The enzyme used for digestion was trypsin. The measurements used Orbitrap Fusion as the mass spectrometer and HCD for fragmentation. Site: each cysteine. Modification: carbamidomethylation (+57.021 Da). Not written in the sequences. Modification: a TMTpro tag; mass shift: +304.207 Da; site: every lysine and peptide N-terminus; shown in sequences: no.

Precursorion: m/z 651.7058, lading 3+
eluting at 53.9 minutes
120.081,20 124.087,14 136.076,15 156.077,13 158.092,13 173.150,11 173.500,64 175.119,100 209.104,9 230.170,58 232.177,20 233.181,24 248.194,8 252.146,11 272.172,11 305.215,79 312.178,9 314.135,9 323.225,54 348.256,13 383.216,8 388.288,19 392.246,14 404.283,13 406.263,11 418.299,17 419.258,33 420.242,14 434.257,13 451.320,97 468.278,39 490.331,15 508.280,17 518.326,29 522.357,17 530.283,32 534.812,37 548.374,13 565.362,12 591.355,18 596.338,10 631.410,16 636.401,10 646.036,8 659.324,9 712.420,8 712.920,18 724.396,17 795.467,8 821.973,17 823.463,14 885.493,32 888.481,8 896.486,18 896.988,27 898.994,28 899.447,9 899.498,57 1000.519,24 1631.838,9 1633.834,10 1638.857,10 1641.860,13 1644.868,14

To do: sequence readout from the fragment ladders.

From precursor m/z 651.7058 and charge 3+, the neutral mass comes to 1952.096 Da.

The y-ion series, read from the C-terminus, with a start of 19.018 (water plus a proton):
y1 175.119: +156.101 = R
y2 312.178: +137.059 = H
y3 383.216: +71.038 = A
y4 530.283: +147.067 = F
y5 659.324: +129.041 = E
y7 885.493: +226.169 = a gap consistent with L/I + L/I
y8 1000.519: +115.026 = D
From the end of the y ladder to the whole peptide (MH+): 952.58 = an unresolved gap

Together the steps give [gap 952.58]D[gap 226.169]EFAHR, with each open stretch written as its mass.

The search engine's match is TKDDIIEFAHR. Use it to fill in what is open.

The gap of 952.58 is (+304.21)-TK(+304.21)D, calculated 952.584.
The gap of 226.169 is II, calculated 226.168.
Calculated mass 1952.098 Da; observed 1952.096 Da.

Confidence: confident, 99%
Peak labels:
mz,ion
120.081,immonium F
158.092,y1-NH3+
175.119,y1+
305.215,cleaved tag
312.178,y2+
383.216,y3+
406.263,b1+
530.283,y4+
534.812,b4++
591.355,b5++
646.036,prec-NH3+++
659.324,y5+
712.420,b7++
885.493,y7+
1000.519,y8+